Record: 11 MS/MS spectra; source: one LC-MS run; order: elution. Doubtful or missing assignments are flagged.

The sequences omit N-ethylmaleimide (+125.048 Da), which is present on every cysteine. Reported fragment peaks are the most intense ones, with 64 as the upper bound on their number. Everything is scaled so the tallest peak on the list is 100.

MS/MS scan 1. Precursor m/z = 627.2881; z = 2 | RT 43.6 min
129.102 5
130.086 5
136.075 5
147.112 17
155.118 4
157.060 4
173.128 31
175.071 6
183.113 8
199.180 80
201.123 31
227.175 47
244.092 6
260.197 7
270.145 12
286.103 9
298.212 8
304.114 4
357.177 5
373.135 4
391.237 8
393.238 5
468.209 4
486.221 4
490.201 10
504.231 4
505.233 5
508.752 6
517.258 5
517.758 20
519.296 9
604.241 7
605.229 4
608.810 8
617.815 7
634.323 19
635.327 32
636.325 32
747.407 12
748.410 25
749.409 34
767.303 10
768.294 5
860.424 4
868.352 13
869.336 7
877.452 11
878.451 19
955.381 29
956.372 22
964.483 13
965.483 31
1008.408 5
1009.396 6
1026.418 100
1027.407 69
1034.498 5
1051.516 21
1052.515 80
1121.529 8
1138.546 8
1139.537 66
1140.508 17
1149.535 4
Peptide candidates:
1. ILASTYN(deam)CDK (confidence 0.60)
Fragment ions:
129.102 5 y1-H2O
130.086 5 y1-NH3
136.075 5 imm Y
147.112 17 y1
155.118 4 n/a
157.060 4 n/a
173.128 31 n/a
175.071 6 n/a
183.113 8 n/a
199.180 80 a2
201.123 31 n/a
227.175 47 b2
244.092 6 n/a
260.197 7 n/a
270.145 12 n/a
286.103 9 n/a
298.212 8 b3
304.114 4 n/a
357.177 5 n/a
373.135 4 n/a
391.237 8 n/a
393.238 5 n/a
468.209 4 n/a
486.221 4 n/a
490.201 10 y3
504.231 4 n/a
505.233 5 n/a
508.752 6 n/a
517.258 5 n/a
517.758 20 n/a
519.296 9 n/a
604.241 7 n/a
605.229 4 y4
608.810 8 n/a
617.815 7 n/a
634.323 19 n/a
635.327 32 n/a
636.325 32 n/a
747.407 12 n/a
748.410 25 n/a
749.409 34 n/a
767.303 10 n/a
768.294 5 y5
860.424 4 n/a
868.352 13 n/a
869.336 7 y6
877.452 11 n/a
878.451 19 n/a
955.381 29 n/a
956.372 22 y7
964.483 13 n/a
965.483 31 n/a
1008.408 5 n/a
1009.396 6 y8-H2O
1026.418 100 n/a
1027.407 69 y8
1034.498 5 n/a
1051.516 21 n/a
1052.515 80 n/a
1121.529 8 n/a
1138.546 8 n/a
1139.537 66 n/a
1140.508 17 y9
1149.535 4 n/a

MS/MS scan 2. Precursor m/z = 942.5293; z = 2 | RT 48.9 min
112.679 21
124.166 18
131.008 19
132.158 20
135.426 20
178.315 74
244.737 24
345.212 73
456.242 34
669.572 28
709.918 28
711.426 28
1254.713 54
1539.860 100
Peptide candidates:
1. SATTLGVGISRPSAIQPTK (confidence 0.60)
Fragment ions:
112.679 21 n/a
124.166 18 n/a
131.008 19 n/a
132.158 20 n/a
135.426 20 n/a
178.315 74 n/a
244.737 24 n/a
345.212 73 y3
456.242 34 b5-H2O
669.572 28 n/a
709.918 28 n/a
711.426 28 n/a
1254.713 54 y12
1539.860 100 b16

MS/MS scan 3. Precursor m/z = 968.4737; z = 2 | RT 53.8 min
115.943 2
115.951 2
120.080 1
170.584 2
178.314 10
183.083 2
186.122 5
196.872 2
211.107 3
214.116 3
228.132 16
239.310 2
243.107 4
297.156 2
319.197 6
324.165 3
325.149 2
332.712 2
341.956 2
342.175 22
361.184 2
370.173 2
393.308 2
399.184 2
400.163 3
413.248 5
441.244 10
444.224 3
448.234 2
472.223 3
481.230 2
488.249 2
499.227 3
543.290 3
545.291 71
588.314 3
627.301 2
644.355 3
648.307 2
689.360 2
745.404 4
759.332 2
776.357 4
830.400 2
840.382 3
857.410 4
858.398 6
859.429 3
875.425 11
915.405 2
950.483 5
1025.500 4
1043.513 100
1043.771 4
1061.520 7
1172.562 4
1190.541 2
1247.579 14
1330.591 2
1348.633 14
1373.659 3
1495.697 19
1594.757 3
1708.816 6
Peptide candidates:
1. VQNVFTGEW(ox)NTVPETAK (confidence 0.75)
Fragment ions:
115.943 2 n/a
115.951 2 n/a
120.080 1 imm F
170.584 2 n/a
178.314 10 n/a
183.083 2 n/a
186.122 5 int NV-CO
196.872 2 n/a
211.107 3 b2-NH3
214.116 3 int NV
228.132 16 b2
239.310 2 n/a
243.107 4 int QN
297.156 2 n/a
319.197 6 y3
324.165 3 b3-H2O
325.149 2 b3-NH3
332.712 2 n/a
341.956 2 n/a
342.175 22 b3
361.184 2 int NVF
370.173 2 n/a
393.308 2 n/a
399.184 2 int PETA
400.163 3 n/a
413.248 5 a4
441.244 10 b4
444.224 3 n/a
448.234 2 y4
472.223 3 n/a
481.230 2 n/a
488.249 2 n/a
499.227 3 n/a
543.290 3 n/a
545.291 71 y5
588.314 3 b5
627.301 2 n/a
644.355 3 y6
648.307 2 n/a
689.360 2 b6
745.404 4 y7
759.332 2 n/a
776.357 4 n/a
830.400 2 n/a
840.382 3 n/a
857.410 4 b8-H2O
858.398 6 b8-NH3
859.429 3 n/a
875.425 11 b8
915.405 2 n/a
950.483 5 n/a
1025.500 4 n/a
1043.513 100 y9-H2O
1043.771 4 n/a
1061.520 7 y9
1172.562 4 y10-H2O
1190.541 2 y10
1247.579 14 y11
1330.591 2 n/a
1348.633 14 y12
1373.659 3 b12-H2O
1495.697 19 y13
1594.757 3 y14
1708.816 6 y15

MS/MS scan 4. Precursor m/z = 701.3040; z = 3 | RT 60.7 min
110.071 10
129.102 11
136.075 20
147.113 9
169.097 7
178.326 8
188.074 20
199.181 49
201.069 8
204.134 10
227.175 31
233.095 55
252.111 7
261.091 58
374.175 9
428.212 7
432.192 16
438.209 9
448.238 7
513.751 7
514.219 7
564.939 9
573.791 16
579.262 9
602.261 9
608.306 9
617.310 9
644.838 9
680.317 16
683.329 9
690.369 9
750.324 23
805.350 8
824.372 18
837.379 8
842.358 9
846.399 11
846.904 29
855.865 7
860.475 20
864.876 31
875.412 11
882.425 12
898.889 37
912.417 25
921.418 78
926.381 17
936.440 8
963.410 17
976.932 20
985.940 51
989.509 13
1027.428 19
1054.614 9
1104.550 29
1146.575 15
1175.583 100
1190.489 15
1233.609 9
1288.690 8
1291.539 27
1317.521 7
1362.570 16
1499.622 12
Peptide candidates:
1. M(ox)EITQHATYTCTFCGK at M+2 (confidence 0.45)
2. MEITQH(ox)ATYTCTFCGK at M+2 (confidence 0.45)
Fragment ions under the best match:
110.071 10 imm H
129.102 11 y1-H2O
136.075 20 imm Y
147.113 9 y1
169.097 7 n/a
178.326 8 n/a
188.074 20 n/a
199.181 49 n/a
201.069 8 n/a
204.134 10 y2
227.175 31 n/a
233.095 55 n/a
252.111 7 n/a
261.091 58 n/a
374.175 9 n/a
428.212 7 n/a
432.192 16 y3
438.209 9 n/a
448.238 7 n/a
513.751 7 n/a
514.219 7 n/a
564.939 9 n/a
573.791 16 n/a
579.262 9 y4
602.261 9 b5-NH3
608.306 9 n/a
617.310 9 n/a
644.838 9 n/a
680.317 16 y5
683.329 9 n/a
690.369 9 n/a
750.324 23 n/a
805.350 8 y12^2
824.372 18 n/a
837.379 8 n/a
842.358 9 n/a
846.399 11 n/a
846.904 29 n/a
855.865 7 y13^2
860.475 20 n/a
864.876 31 n/a
875.412 11 n/a
882.425 12 n/a
898.889 37 n/a
912.417 25 y14^2
921.418 78 n/a
926.381 17 n/a
936.440 8 n/a
963.410 17 n/a
976.932 20 y15^2
985.940 51 n/a
989.509 13 n/a
1027.428 19 n/a
1054.614 9 n/a
1104.550 29 n/a
1146.575 15 n/a
1175.583 100 n/a
1190.489 15 n/a
1233.609 9 n/a
1288.690 8 n/a
1291.539 27 n/a
1317.521 7 n/a
1362.570 16 n/a
1499.622 12 n/a

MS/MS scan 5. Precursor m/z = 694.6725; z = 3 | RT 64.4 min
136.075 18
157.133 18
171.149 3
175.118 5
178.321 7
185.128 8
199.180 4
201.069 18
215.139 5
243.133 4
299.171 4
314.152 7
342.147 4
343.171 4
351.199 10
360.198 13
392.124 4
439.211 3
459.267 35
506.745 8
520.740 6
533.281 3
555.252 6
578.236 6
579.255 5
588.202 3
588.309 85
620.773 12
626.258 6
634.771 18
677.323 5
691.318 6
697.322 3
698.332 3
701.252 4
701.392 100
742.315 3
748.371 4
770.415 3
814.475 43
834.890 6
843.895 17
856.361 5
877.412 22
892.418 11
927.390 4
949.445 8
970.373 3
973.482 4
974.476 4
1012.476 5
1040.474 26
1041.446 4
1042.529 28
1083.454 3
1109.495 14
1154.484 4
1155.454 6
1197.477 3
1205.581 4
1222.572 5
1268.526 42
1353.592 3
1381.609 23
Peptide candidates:
1. ALNPHSQEYCIIEVNAR (confidence 0.99)
PTMs: only the fixed ones | Calculated monoisotopic mass: 2081.0000 Da | Residues the ladder does not order: A1-L2, S6-Q7, N15-A16
Fragment ions:
136.075 18 imm Y
157.133 18 a2
171.149 3 n/a
175.118 5 y1
178.321 7 n/a
185.128 8 b2
199.180 4 n/a
201.069 18 n/a
215.139 5 int IE-CO
243.133 4 int IE
299.171 4 b3
314.152 7 int CI-CO
342.147 4 int CI
343.171 4 y3-NH3
351.199 10 y6^2
360.198 13 y3
392.124 4 int YC
439.211 3 b8^2
459.267 35 y4
506.745 8 n/a
520.740 6 b9^2
533.281 3 b5
555.252 6 n/a
578.236 6 n/a
579.255 5 n/a
588.202 3 n/a
588.309 85 y5
620.773 12 n/a
626.258 6 b10-NH3^2
634.771 18 b10^2
677.323 5 n/a
691.318 6 b11^2
697.322 3 n/a
698.332 3 n/a
701.252 4 n/a
701.392 100 y6
742.315 3 int PHSQEY
748.371 4 b7
770.415 3 n/a
814.475 43 y7
834.890 6 y13-H2O^2
843.895 17 y13^2
856.361 5 n/a
877.412 22 b8
892.418 11 y14^2
927.390 4 n/a
949.445 8 y15^2
970.373 3 n/a
973.482 4 n/a
974.476 4 n/a
1012.476 5 a9
1040.474 26 b9
1041.446 4 n/a
1042.529 28 y8
1083.454 3 n/a
1109.495 14 n/a
1154.484 4 n/a
1155.454 6 n/a
1197.477 3 n/a
1205.581 4 y9
1222.572 5 n/a
1268.526 42 b10
1353.592 3 n/a
1381.609 23 b11

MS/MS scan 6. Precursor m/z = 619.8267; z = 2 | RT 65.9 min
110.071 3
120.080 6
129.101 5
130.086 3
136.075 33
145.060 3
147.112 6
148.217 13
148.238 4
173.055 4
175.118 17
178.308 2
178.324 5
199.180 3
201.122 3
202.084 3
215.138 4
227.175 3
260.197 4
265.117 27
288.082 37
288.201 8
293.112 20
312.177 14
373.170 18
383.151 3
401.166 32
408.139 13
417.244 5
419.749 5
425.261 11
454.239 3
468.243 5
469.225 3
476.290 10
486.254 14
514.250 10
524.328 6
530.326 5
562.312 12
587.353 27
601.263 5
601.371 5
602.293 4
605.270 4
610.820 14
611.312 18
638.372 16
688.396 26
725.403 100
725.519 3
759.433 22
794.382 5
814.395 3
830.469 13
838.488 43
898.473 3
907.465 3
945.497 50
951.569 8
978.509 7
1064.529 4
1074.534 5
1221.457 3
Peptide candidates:
1. N(deam)GDLISNVLHR (confidence 0.99)
PTMs: deamidation on N1 | Calculated monoisotopic mass: 1237.6415 Da | Residues the ladder does not order: none
Fragment ions:
110.071 3 imm H
120.080 6 n/a
129.101 5 n/a
130.086 3 n/a
136.075 33 n/a
145.060 3 a2
147.112 6 n/a
148.217 13 n/a
148.238 4 n/a
173.055 4 b2
175.118 17 y1
178.308 2 n/a
178.324 5 n/a
199.180 3 int LI-CO
201.122 3 int IS
202.084 3 int SN
215.138 4 n/a
227.175 3 int LI
260.197 4 n/a
265.117 27 n/a
288.082 37 b3
288.201 8 n/a
293.112 20 n/a
312.177 14 y2
373.170 18 a4
383.151 3 b4-H2O
401.166 32 b4
408.139 13 n/a
417.244 5 n/a
419.749 5 y7^2
425.261 11 y3
454.239 3 n/a
468.243 5 n/a
469.225 3 n/a
476.290 10 y8^2
486.254 14 a5
514.250 10 b5
524.328 6 y4
530.326 5 n/a
562.312 12 y10^2
587.353 27 n/a
601.263 5 n/a
601.371 5 n/a
602.293 4 n/a
605.270 4 n/a
610.820 14 p-H2O^2
611.312 18 p-NH3^2
638.372 16 y5
688.396 26 n/a
725.403 100 y6
725.519 3 n/a
759.433 22 n/a
794.382 5 n/a
814.395 3 b8
830.469 13 n/a
838.488 43 y7
898.473 3 n/a
907.465 3 n/a
945.497 50 n/a
951.569 8 y8
978.509 7 n/a
1064.529 4 b10
1074.534 5 n/a
1221.457 3 n/a

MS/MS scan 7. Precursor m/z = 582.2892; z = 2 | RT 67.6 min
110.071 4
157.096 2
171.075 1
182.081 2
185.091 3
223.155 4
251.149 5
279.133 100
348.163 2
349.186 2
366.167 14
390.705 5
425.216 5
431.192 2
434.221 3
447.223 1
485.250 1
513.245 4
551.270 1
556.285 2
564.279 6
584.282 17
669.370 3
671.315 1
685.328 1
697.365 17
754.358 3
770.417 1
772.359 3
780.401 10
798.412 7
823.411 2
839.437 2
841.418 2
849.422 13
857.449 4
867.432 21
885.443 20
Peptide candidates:
1. HIDFALTSPY (confidence 0.90)
2. HIFDALTSPY (confidence 0.05)
PTMs: none | Calculated monoisotopic mass: 1162.5659 Da | Residues the ladder does not order: H1-I2, D3-F4
Fragment ions under the best match:
110.071 4 imm H
157.096 2 int SP-CO
171.075 1 n/a
182.081 2 y1
185.091 3 int SP
223.155 4 a2
251.149 5 b2
279.133 100 y2
348.163 2 b3-H2O
349.186 2 b6^2
366.167 14 y3
390.705 5 b7-H2O^2
425.216 5 n/a
431.192 2 n/a
434.221 3 b8-H2O^2
447.223 1 int IDFA
485.250 1 a4
513.245 4 b4
551.270 1 n/a
556.285 2 a5
564.279 6 n/a
584.282 17 b5
669.370 3 a6
671.315 1 n/a
685.328 1 n/a
697.365 17 b6
754.358 3 n/a
770.417 1 a7
772.359 3 n/a
780.401 10 b7-H2O
798.412 7 b7
823.411 2 n/a
839.437 2 n/a
841.418 2 n/a
849.422 13 n/a
857.449 4 a8
867.432 21 b8-H2O
885.443 20 b8

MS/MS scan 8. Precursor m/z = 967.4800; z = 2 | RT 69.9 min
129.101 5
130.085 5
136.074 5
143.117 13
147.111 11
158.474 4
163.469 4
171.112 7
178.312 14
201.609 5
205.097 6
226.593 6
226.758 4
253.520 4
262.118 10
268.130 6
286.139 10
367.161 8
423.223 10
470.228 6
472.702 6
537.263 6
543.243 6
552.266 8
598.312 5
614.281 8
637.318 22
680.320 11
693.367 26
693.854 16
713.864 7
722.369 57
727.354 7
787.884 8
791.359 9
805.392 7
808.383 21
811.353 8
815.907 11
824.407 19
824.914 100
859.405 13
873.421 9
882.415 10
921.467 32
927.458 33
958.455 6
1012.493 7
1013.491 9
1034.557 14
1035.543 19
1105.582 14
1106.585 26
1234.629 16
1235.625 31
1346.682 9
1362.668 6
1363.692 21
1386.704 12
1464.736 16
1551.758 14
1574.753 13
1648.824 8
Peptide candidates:
1. GLDPSTQEAIIQQEFEK at M+1 (confidence 0.98)
PTMs: none | Calculated monoisotopic mass: 1931.9476 Da | Residues the ladder does not order: G1-L2, P4-S5, F15-E16
Fragment ions:
129.101 5 y1-H2O
130.085 5 y1-NH3
136.074 5 n/a
143.117 13 a2
147.111 11 y1
158.474 4 n/a
163.469 4 n/a
171.112 7 b2
178.312 14 n/a
201.609 5 n/a
205.097 6 n/a
226.593 6 n/a
226.758 4 n/a
253.520 4 n/a
262.118 10 n/a
268.130 6 b3-H2O
286.139 10 b3
367.161 8 n/a
423.223 10 y3
470.228 6 b5
472.702 6 n/a
537.263 6 n/a
543.243 6 int PSTQE
552.266 8 y4
598.312 5 n/a
614.281 8 n/a
637.318 22 n/a
680.320 11 y5
693.367 26 n/a
693.854 16 n/a
713.864 7 n/a
722.369 57 n/a
727.354 7 n/a
787.884 8 n/a
791.359 9 y6-NH3
805.392 7 n/a
808.383 21 y6
811.353 8 b8-NH3
815.907 11 y14-NH3^2
824.407 19 y14^2
824.914 100 y14^2+i
859.405 13 n/a
873.421 9 y15-NH3^2
882.415 10 n/a
921.467 32 y7
927.458 33 n/a
958.455 6 p-NH3^2
1012.493 7 b10
1013.491 9 b10+i
1034.557 14 y8
1035.543 19 n/a
1105.582 14 y9
1106.585 26 y9+i
1234.629 16 y10
1235.625 31 b12-H2O
1346.682 9 n/a
1362.668 6 y11
1363.692 21 b13-H2O
1386.704 12 n/a
1464.736 16 n/a
1551.758 14 n/a
1574.753 13 n/a
1648.824 8 n/a

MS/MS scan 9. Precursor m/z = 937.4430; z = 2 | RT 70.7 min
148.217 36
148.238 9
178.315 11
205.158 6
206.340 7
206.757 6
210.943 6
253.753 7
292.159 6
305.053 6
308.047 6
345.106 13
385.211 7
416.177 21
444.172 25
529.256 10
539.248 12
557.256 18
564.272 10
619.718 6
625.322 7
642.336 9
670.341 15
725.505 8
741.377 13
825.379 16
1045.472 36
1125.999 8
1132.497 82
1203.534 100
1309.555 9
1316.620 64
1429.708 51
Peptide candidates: unidentified

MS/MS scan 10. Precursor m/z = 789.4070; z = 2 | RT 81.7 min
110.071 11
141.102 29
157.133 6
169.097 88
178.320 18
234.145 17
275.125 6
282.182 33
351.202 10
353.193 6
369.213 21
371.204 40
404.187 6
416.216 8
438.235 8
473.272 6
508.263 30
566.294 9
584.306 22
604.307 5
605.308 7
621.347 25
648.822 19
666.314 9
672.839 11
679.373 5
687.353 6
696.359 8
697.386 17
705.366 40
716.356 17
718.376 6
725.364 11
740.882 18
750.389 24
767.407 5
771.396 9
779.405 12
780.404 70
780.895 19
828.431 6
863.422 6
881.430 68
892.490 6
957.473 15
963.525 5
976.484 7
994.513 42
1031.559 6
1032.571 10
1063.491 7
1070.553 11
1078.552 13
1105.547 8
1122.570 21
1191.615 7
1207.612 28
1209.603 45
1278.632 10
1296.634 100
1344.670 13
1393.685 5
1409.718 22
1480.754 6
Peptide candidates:
1. PAISSQIMELHHSK (confidence 0.99)
PTMs: none | Calculated monoisotopic mass: 1576.8032 Da | Residues the ladder does not order: none
Fragment ions:
110.071 11 imm H
141.102 29 a2
157.133 6 n/a
169.097 88 b2
178.320 18 n/a
234.145 17 y2
275.125 6 int HH
282.182 33 b3
351.202 10 b4-H2O
353.193 6 y3-H2O
369.213 21 b4
371.204 40 y3
404.187 6 n/a
416.216 8 int ISSQ
438.235 8 b5-H2O
473.272 6 n/a
508.263 30 y4
566.294 9 b6-H2O
584.306 22 b6
604.307 5 b11^2
605.308 7 y10^2
621.347 25 y5
648.822 19 y11^2
666.314 9 n/a
672.839 11 b12^2
679.373 5 b7-H2O
687.353 6 n/a
696.359 8 y12-H2O^2
697.386 17 b7
705.366 40 y12^2
716.356 17 b13^2
718.376 6 n/a
725.364 11 n/a
740.882 18 y13^2
750.389 24 y6
767.407 5 n/a
771.396 9 n/a
779.405 12 n/a
780.404 70 p-H2O^2
780.895 19 p-NH3^2
828.431 6 b8
863.422 6 y7-H2O
881.430 68 y7
892.490 6 n/a
957.473 15 b9
963.525 5 n/a
976.484 7 n/a
994.513 42 y8
1031.559 6 n/a
1032.571 10 n/a
1063.491 7 n/a
1070.553 11 b10
1078.552 13 n/a
1105.547 8 y9-NH3
1122.570 21 y9
1191.615 7 n/a
1207.612 28 b11
1209.603 45 y10
1278.632 10 y11-H2O
1296.634 100 y11
1344.670 13 b12
1393.685 5 n/a
1409.718 22 y12
1480.754 6 y13

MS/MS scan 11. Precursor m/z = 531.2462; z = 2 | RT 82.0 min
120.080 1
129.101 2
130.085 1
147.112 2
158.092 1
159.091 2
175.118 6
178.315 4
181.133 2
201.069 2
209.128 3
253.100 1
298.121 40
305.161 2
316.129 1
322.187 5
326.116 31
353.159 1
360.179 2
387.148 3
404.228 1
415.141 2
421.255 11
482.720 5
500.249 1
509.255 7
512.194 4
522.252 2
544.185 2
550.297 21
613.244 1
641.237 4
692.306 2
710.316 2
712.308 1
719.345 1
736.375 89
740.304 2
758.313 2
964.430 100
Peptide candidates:
1. PCWEVFR (confidence 0.99)
PTMs: only the fixed ones | Calculated monoisotopic mass: 1060.4800 Da | Residues the ladder does not order: none
Fragment ions:
120.080 1 imm F
129.101 2 n/a
130.085 1 n/a
147.112 2 n/a
158.092 1 y1-NH3
159.091 2 imm W
175.118 6 y1
178.315 4 n/a
181.133 2 n/a
201.069 2 n/a
209.128 3 n/a
253.100 1 n/a
298.121 40 a2
305.161 2 y2-NH3
316.129 1 int WE
322.187 5 y2
326.116 31 b2
353.159 1 n/a
360.179 2 y5-NH3^2
387.148 3 int CW-CO
404.228 1 y3-NH3
415.141 2 int CW
421.255 11 y3
482.720 5 y6^2
500.249 1 n/a
509.255 7 n/a
512.194 4 b3
522.252 2 n/a
544.185 2 int CWE
550.297 21 y4
613.244 1 a4
641.237 4 b4
692.306 2 n/a
710.316 2 n/a
712.308 1 a5
719.345 1 y5-NH3
736.375 89 y5
740.304 2 b5
758.313 2 n/a
964.430 100 y6

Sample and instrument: The study covers Yarrowia lipolytica and Rhodotorula toruloides. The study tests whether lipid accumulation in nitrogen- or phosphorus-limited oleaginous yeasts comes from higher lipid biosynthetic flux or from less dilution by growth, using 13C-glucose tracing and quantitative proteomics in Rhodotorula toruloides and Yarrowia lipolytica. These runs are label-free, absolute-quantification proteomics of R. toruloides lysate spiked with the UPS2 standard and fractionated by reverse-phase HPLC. Experimental condition: strain: IFO0880; material: cells; method: label-free data-dependent acquisition, Orbitrap Fusion Lumos. Proteins were digested with trypsin. Tandem mass spectra were obtained by HCD.